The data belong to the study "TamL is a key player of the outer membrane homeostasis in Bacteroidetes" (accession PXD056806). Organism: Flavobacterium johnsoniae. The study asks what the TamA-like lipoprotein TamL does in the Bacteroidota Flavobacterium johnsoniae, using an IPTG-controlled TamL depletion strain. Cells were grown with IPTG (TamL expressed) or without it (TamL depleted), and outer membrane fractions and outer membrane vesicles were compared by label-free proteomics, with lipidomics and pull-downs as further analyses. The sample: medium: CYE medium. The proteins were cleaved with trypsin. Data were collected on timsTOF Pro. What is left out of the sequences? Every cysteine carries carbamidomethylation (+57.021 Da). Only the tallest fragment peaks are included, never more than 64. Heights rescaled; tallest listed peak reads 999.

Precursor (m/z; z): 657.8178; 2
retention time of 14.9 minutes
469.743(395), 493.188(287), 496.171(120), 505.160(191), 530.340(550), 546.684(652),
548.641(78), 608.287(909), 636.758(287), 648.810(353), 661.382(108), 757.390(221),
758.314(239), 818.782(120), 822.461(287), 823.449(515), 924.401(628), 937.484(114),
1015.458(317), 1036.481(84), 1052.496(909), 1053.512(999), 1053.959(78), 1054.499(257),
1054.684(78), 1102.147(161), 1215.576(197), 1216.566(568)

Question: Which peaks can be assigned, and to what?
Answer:
mz,ion
530.340,y4
822.461,y6 +YE
937.484,y7 +D
1052.496,y8 +D
1215.576,y9 +Y
608.287,y9++
493.188,b4
648.810,precursor-H2O++

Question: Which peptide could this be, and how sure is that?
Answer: VYDDYEVQRK (99%)

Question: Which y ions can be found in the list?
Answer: y4, y6, y7, y8 and y9.

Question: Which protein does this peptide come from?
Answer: Uncharacterized protein (SAMN05444388_102314, A0A1M5J024), residues 72 to 81.